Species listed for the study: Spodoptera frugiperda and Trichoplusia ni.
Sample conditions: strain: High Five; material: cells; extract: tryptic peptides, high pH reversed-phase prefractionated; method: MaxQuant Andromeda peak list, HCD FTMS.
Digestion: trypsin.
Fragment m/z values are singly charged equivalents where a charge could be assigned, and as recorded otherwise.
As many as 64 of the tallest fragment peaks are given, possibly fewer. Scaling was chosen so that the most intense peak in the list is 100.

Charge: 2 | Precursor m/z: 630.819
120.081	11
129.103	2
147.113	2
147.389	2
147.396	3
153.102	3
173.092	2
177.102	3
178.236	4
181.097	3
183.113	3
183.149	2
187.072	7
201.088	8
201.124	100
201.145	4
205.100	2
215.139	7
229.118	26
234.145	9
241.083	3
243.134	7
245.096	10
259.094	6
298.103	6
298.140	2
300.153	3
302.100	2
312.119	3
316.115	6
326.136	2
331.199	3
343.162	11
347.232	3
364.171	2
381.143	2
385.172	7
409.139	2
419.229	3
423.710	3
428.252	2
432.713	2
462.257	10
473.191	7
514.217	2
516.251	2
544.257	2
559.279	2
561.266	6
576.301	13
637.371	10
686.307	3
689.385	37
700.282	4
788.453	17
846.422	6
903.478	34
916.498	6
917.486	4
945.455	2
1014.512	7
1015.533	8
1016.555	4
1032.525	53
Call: DIEDVLNDLSK
Assignment confidence: almost certain
Mods: none; Intensity explained: 65%; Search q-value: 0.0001; Observed mass: 1259.623 Da; Order taken from the database: D1-I2
Annotated peaks: 147.113 [y1], 234.145 [y2], 347.232 [y3], 462.257 [y4], 576.301 [y5], 689.385 [y6], 788.453 [y7], 903.478 [y8], 1032.525 [y9], 229.118 [b2], 473.191 [b4], 129.103 [y1-H2O], 559.279 [y5-NH3], 1014.512 [y9-H2O], 201.124 [a2], 215.139 [IE-CO internal], 243.134 [IE internal], 343.162 [LND internal]